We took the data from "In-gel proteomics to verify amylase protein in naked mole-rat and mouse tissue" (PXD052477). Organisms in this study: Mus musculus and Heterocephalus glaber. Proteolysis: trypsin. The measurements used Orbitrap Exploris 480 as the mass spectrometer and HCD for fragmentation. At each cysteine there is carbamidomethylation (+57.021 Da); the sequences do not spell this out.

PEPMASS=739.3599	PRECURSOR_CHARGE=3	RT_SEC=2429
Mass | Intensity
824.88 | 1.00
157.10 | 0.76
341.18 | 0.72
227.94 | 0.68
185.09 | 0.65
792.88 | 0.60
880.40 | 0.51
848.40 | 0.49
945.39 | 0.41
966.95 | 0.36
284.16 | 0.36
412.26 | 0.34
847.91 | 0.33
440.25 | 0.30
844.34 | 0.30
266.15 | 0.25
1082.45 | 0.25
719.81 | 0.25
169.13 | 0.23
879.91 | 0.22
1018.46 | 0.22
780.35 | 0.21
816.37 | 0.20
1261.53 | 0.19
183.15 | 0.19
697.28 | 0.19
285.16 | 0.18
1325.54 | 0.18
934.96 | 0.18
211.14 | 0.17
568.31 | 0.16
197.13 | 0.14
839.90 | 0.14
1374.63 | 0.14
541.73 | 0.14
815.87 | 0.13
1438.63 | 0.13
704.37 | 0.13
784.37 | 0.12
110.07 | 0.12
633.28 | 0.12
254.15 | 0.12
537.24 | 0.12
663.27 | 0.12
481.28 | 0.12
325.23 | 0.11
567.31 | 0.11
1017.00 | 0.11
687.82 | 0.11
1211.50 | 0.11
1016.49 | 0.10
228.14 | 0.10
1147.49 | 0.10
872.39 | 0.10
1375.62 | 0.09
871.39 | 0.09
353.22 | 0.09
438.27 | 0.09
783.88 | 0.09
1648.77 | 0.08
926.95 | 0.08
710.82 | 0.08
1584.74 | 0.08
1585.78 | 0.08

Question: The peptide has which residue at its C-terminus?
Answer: R, that is, arginine.

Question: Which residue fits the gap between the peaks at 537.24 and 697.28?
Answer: Delta = 160.04; match: cysteine (C) with carbamidomethylation (residue mass 160.03).

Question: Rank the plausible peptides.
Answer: SPVGVQPILNEHTFCAGM(ox)SR
Match confidence: very high

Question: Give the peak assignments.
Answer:
ion	m/z
immonium H	110.07
a2	157.10
internal PV-CO	169.13
internal PI-CO	183.15
b2	185.09
internal PV	197.13
internal PI	211.14
internal VQ	228.14
internal PVG	254.15
b3-H2O	266.15
b3	284.16
internal GVQ	285.16
b4	341.18
internal PVGV	353.22
a5	412.26
internal VQPI	438.27
b5	440.25
internal PVGVQ	481.28
y5	537.24
y9(2+)	541.73
internal PILNE	567.31
b6	568.31
y6-CH4SO	633.28
y11(2+)	663.27
y12-CH4SO(2+)	687.82
y6	697.28
internal PILNEH	704.37
y12-H2O(2+)	710.82
y12(2+)	719.81
y7-CH4SO	780.35
y14-CH4SO(2+)	792.88
y14-H2O(2+)	815.87
y14-NH3(2+)	816.37
y14(2+)	824.88
y7	844.34
y15-H2O(2+)	879.91
y15-NH3(2+)	880.40
y17-CH4SO(2+)	934.96
y8	945.39
y17(2+)	966.95
y18(2+)	1016.49
y9-CH4SO	1018.46
y9	1082.45
y10-CH4SO	1147.49
y10	1211.50
y11-CH4SO	1261.53
y11	1325.54
y12	1438.63
y14	1648.77

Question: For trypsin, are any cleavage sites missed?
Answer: Zero missed sites.